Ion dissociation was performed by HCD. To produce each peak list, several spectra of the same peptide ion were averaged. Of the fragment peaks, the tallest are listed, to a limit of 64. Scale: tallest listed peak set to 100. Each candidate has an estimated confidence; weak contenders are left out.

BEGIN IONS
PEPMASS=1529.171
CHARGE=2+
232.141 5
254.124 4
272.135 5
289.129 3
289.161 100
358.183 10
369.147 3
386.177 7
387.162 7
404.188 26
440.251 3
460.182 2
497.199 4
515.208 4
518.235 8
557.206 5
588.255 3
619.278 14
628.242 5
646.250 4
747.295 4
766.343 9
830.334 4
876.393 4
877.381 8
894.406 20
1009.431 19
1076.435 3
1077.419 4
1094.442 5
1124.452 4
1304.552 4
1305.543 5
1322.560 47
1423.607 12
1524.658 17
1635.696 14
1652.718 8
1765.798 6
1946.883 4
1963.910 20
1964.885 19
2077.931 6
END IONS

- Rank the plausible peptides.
  ATTDSGMTTNNPTLQTTPTDDQFTNN[+0.9840]GGR
Certainty: 99%
Alternatives: n/a

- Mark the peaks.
  * 232.141 = y2
* 272.135 = y3-NH3
* 289.161 = y3
* 386.177 = y4-H2O
* 387.162 = y4-NH3
* 404.188 = y4
* 440.251 = int. PTLQ
* 515.208 = b6-H2O
* 518.235 = y5
* 619.278 = y6
* 646.250 = b7-H2O
* 747.295 = b8-H2O
* 766.343 = y7
* 876.393 = y8-H2O
* 877.381 = y8-NH3
* 894.406 = y8
* 1009.431 = y9
* 1076.435 = b11-H2O
* 1077.419 = b11-NH3
* 1094.442 = b11
* 1124.452 = y10
* 1304.552 = y12-H2O
* 1305.543 = y12-NH3
* 1322.560 = y12
* 1423.607 = y13
* 1524.658 = y14
* 1635.696 = y15-NH3
* 1652.718 = y15
* 1765.798 = y16
* 1946.883 = y18-NH3
* 1963.910 = y18
* 1964.885 = y18+i
* 2077.931 = y19

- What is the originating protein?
  Penicillin-binding protein activator LpoA (lpoA, P45464), residues 506 to 534.